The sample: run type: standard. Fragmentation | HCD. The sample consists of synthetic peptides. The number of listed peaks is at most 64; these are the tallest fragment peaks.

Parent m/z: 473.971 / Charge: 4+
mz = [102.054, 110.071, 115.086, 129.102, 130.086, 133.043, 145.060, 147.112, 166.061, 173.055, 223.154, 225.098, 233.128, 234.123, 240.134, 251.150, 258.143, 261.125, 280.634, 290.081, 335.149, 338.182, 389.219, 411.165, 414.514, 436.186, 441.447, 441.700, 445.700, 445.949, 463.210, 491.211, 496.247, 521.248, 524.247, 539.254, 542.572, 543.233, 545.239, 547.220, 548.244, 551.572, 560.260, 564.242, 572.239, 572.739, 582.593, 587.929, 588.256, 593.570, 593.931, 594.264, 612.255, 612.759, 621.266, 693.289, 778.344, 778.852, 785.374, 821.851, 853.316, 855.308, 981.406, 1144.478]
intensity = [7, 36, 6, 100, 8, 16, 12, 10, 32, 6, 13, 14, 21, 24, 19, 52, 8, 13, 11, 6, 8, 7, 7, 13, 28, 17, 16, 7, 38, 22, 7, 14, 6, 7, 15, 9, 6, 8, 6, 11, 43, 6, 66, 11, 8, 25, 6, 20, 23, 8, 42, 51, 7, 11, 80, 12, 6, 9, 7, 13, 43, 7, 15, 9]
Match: IHSGEKPYKC[+57.0215]EQC[+57.0215]EK, high
Backbone bonds with an ion: 12 of 14
Observed mass: 1891.855 Da
Marked peaks: 102.054 E immonium, 110.071 H immonium, 129.102 y1-H2O, 130.086 y1-NH3, 133.043 C(cam) immonium, 145.060 int(SG), 147.112 y1, 223.154 a2, 225.098 int(HS), 233.128 int(PY-CO), 251.150 b2, 258.143 y2-H2O, 261.125 int(PY), 290.081 int(C[+57.0215]E), 338.182 b3, 389.219 int(KPY), 414.514 y9+++, 436.186 y3, 445.700 y14++++, 445.949 y14++++ iso1, 491.211 y7++, 496.247 a5, 524.247 b5, 547.220 y4-NH3, 548.244 y13+++, 564.242 y4, 572.739 y8++, 593.931 y14+++, 594.264 y14+++ iso1, 612.255 y9-H2O++, 612.759 y9-NH3++, 621.266 y9++, 693.289 y5, 778.344 y12++, 778.852 y12++ iso1, 821.851 y13++, 853.316 y6, 981.406 y7, 1144.478 y8